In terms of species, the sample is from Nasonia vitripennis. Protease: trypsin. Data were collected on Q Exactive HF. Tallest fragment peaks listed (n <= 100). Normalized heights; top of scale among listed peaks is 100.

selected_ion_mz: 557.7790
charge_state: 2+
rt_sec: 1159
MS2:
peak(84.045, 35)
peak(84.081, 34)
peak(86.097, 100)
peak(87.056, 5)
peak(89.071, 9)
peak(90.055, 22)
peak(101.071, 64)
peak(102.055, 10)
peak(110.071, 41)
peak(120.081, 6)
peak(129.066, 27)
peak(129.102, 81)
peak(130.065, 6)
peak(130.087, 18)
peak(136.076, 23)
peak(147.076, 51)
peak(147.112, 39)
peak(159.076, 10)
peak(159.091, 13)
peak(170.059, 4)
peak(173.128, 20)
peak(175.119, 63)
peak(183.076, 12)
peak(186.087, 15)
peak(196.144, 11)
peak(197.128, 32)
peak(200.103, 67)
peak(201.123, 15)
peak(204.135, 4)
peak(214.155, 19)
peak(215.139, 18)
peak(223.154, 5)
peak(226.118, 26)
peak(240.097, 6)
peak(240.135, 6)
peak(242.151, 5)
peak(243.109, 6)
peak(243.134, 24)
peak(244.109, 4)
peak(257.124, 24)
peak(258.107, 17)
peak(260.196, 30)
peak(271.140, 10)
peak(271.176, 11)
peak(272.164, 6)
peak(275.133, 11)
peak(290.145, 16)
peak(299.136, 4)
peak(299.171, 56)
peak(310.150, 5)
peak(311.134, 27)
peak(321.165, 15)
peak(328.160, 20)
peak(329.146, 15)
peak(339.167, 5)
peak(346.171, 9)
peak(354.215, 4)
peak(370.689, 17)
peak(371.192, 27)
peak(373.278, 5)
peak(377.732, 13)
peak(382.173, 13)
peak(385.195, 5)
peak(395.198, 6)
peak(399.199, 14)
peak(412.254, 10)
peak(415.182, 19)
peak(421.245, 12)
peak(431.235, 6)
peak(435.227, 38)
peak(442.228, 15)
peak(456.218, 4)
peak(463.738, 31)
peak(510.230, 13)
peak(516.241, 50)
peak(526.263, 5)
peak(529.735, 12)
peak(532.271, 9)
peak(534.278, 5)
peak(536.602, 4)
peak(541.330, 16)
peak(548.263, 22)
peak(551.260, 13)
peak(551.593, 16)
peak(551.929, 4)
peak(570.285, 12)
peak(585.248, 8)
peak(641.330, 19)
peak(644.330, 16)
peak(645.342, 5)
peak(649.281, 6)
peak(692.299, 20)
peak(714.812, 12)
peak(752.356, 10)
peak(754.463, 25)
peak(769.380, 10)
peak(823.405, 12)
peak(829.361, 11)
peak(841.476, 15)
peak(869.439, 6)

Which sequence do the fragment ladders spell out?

With m/z 557.7790 and charge 2+, the precursor has a neutral mass of 1113.543 Da.

y series from the C-terminal end, starting value H2O + H+ (19.018):
y1 90.055: +71.037 = A
y2 147.076: +57.021 = G
y3 275.133: +128.057 = Q
y4 346.171: +71.038 = A
Remainder from the last y ion to MH+: 768.38 = a gap, not read here

b ions: N-terminus first, starting mass one proton (1.007):
b2 243.134: +242.127 = a gap that could be E + L/I, or K + N
b3 371.192: +128.058 = Q
b4 442.228: +71.036 = A
b5 570.285: +128.057 = Q
b6 641.330: +71.045 = A
b7 769.380: +128.050 = Q

Sequence with mass gaps: (242.127 Da)QAQAQAQGA.

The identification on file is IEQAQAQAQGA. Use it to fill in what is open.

242.127: IE, 242.127 by calculation
Peptide mass: 1113.541 Da (calculated).

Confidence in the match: confident
Peak annotations: 90.055 is y1 | 147.076 is y2 | 275.133 is y3 | 346.171 is y4 | 243.134 is b2 | 371.192 is b3 | 442.228 is b4 | 570.285 is b5 | 641.330 is b6 | 769.380 is b7 | 129.066 is y2-H2O | 257.124 is y3-H2O | 258.107 is y3-NH3 | 328.160 is y4-H2O | 329.146 is y4-NH3 | 752.356 is b7-NH3 | 823.405 is b8-NH3 | 215.139 is a2 | 271.140 is internal-AQA | 399.199 is internal-QAQA | 84.045 is Imm-E-H2O | 86.097 is Imm-L/I | 101.071 is Imm-Q | 102.055 is Imm-E